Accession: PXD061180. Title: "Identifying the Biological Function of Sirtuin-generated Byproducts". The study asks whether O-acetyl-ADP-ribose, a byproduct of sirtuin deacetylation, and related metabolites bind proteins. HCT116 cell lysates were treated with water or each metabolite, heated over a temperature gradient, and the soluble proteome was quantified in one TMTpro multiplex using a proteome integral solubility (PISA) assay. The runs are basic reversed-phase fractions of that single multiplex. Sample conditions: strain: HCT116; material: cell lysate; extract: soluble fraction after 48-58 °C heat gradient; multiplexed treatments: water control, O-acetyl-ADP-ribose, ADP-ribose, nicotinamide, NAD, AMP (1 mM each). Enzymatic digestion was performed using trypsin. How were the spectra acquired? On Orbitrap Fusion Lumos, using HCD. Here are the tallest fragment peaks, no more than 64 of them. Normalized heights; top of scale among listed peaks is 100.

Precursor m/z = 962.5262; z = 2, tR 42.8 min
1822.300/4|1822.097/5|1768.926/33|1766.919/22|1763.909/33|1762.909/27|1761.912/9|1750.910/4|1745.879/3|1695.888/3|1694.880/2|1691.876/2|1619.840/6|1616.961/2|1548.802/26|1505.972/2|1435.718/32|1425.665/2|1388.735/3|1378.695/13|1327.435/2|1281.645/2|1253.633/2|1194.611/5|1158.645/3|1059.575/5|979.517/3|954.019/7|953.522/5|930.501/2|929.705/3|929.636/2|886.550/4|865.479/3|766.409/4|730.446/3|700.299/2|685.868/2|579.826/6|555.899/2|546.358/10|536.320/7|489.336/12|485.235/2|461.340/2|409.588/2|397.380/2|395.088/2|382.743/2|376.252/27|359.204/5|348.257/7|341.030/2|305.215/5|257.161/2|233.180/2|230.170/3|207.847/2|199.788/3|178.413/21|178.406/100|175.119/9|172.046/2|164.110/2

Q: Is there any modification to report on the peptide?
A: Yes. The peptide carries the following: a TMTpro tag on the N-terminus.

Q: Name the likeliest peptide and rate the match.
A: (tmtpro)-ALGPSSQNVTEYVVR (99%)

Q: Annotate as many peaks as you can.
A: y1 (175.119) | y4 (536.320) | y6 (766.409) | y7 (865.479) | y8 (979.517) | y10 (1194.611) | y11 (1281.645) | y12 (1378.695) | y13 (1435.718) | y14 (1548.802) | b1 (376.252) | b2 (489.336) | b3 (546.358) | b5 (730.446) | b8 (1059.575) | b9 (1158.645) | b11 (1388.735) | y2-NH3 (257.161) | a1 (348.257) | a2 (461.340) | prec-H2O^2+ (953.522) | prec-NH3^2+ (954.019) | cleaved tag (305.215)

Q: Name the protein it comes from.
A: General transcription factor IIF subunit 1 (GTF2F1, P35269), residues 3 to 17.